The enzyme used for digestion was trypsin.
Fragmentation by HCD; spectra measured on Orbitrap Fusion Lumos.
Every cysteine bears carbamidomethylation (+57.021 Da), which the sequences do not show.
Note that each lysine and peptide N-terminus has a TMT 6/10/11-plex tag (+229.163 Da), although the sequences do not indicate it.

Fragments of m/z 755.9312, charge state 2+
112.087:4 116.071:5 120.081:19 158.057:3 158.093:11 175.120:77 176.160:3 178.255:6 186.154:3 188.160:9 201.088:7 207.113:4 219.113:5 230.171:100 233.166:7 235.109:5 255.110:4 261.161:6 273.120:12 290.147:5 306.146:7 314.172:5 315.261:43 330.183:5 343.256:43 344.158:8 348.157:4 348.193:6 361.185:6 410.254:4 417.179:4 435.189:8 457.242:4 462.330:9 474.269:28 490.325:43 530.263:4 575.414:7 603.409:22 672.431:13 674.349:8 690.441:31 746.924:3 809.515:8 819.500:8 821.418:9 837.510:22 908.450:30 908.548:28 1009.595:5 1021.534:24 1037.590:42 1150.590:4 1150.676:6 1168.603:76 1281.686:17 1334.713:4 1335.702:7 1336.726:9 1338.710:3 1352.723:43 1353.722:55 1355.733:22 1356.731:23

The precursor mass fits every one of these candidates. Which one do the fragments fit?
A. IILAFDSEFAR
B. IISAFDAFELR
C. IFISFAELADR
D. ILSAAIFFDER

Answer: C, IFISFAELADR. Totals of matched b and y ions: 4 for A, 4 for B, 17 for C and 4 for D.

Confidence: near certain, 99%
Ions assigned:
175.120	y1
290.147	y2
361.185	y3
474.269	y4
674.349	y6
821.418	y7
908.450	y8
1021.534	y9
1168.603	y10
343.256	b1
490.325	b2
603.409	b3
690.441	b4
837.510	b5
908.548	b6
1037.590	b7
1150.676	b8
158.093	y1-NH3
273.120	y2-NH3
344.158	y3-NH3
457.242	y4-NH3
1150.590	y10-H2O
672.431	b4-H2O
819.500	b5-H2O
315.261	a1
462.330	a2
575.414	a3
809.515	a5
1009.595	a7
746.924	precursor-H2O 2+
201.088	internal-AE
207.113	internal-SF-CO
219.113	internal-FA
233.166	internal-FI-CO
235.109	internal-SF
261.161	internal-FI
306.146	internal-SFA
314.172	internal-AEL
330.183	internal-FIS-H2O
348.157	internal-FAE
348.193	internal-FIS
435.189	internal-SFAE
112.087	imm(R-NH3)
120.081	imm(F)
230.171	intact tag